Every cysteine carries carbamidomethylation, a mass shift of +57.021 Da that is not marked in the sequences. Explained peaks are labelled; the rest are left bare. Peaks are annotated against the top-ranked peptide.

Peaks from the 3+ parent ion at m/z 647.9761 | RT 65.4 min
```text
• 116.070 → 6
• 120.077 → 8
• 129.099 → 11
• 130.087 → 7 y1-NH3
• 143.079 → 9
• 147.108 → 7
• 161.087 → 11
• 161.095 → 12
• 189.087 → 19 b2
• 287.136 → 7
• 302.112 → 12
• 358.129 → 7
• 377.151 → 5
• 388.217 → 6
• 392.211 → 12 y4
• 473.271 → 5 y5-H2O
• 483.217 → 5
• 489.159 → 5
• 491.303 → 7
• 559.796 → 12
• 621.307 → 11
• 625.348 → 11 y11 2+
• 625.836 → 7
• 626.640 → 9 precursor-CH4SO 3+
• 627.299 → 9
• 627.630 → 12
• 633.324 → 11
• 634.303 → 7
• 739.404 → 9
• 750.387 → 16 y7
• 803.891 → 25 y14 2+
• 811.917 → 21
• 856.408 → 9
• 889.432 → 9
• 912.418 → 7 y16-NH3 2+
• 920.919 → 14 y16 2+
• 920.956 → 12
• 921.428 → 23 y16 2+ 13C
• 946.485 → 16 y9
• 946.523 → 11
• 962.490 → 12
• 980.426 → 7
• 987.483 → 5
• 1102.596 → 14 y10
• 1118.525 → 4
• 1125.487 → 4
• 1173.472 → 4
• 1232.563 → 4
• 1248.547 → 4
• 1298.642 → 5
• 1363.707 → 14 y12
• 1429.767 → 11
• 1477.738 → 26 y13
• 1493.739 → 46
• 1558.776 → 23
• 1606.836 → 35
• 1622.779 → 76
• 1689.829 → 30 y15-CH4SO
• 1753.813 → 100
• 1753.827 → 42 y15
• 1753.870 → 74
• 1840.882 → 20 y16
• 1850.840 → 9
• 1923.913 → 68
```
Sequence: TSM(+15.99)ENNFRPVQMVSSAK
P(correct): 0.65
Close rivals: TSMENNFRPVQM(+15.99)VSSAK [0.30]
Source protein: Carbonic anhydrase (D915_008291, A0A4E0R4A4); Position in protein: 271-287

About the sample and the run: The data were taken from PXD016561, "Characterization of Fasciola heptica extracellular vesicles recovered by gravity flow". Sampled organism(s): Fasciola hepatica. Sample details: material: extracellular vesicles from excretory-secretory products; time: adult stage, 5 h culture; extract: gravity flow dialysis isolation. Enzyme: trypsin.